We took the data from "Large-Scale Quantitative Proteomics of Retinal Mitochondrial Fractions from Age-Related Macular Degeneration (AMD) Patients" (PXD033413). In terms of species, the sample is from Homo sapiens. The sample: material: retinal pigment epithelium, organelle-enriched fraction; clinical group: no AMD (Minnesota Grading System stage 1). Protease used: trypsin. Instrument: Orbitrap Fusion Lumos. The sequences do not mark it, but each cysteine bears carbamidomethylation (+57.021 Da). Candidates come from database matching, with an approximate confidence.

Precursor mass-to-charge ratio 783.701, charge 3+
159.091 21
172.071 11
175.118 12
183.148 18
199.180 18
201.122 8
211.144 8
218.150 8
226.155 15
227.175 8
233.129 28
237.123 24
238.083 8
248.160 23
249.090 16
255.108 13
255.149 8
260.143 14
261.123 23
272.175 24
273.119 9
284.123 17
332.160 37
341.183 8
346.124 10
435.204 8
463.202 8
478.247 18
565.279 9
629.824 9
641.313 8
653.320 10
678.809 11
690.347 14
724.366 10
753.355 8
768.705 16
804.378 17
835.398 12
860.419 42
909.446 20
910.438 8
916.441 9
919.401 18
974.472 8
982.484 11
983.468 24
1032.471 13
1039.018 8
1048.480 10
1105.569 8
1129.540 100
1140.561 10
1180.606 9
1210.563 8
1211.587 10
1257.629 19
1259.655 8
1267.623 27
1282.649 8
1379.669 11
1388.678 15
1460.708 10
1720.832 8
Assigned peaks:
- 248.160: y_2 +TK
- 478.247: y_4 +TE
- 641.313: y_5 +Y
- 804.378: y_6 +Y
- 919.401: y_7 +D
- 1032.471: y_8 +I
- 1129.540: y_9 +P
- 565.279: y_9^2
- 1257.629: y_10 +K
- 1388.678: y_11 +M
- 860.419: y_14^2 +PYA
- 974.472: y_16^2 +DL
- 172.071: b_2 +NG
- 273.119: b_3 +T
- 255.108: b_3-18
- 332.160: int PYA
- 346.124: int TED
- 463.202: int PYAM
Suggested sequence: NGTEDLPYAMKPIDYYTETK
Est. probability: 99%
Runners-up: nothing close
PTMs: none
Elemental formula: C105H157N23O36S
Matched intensity: 39%
Backbone bonds with an ion: 13 of 19
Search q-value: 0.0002
Residues whose order the peaks leave open: N1-G2, D5-L6, P7-A9, T17-E18, T19-K20